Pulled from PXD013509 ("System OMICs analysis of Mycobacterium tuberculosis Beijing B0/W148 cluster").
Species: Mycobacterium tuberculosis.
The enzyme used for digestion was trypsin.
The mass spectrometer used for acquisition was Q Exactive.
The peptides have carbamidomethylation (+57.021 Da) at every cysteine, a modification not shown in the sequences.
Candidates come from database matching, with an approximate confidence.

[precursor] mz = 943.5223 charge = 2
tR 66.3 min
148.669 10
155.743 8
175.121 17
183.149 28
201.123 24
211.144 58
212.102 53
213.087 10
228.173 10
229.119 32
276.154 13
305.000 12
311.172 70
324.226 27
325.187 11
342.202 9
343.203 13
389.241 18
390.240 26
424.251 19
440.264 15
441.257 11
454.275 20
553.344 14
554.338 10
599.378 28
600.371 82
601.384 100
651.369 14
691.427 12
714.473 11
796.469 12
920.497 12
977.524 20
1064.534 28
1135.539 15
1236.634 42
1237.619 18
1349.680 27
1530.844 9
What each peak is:
175.121	y_1
651.369	y_5
920.497	y_8
977.524	y_9
1064.534	y_10
1236.634	y_12
1349.680	y_13
324.226	b_3
Top candidate: ILPNVITASGPGDLYTVR, probable, 90%
Mods: none; Elemental formula: C85H140N22O26; Calculated monoisotopic mass: 1885.0309 Da; Mass error: -0.5 ppm; Cleavages seen: 8 of 17; Observed mass: 1885.030 Da; Order taken from the database: I1-P3, N4-V5, T7-A8, P11-D13, L14-V17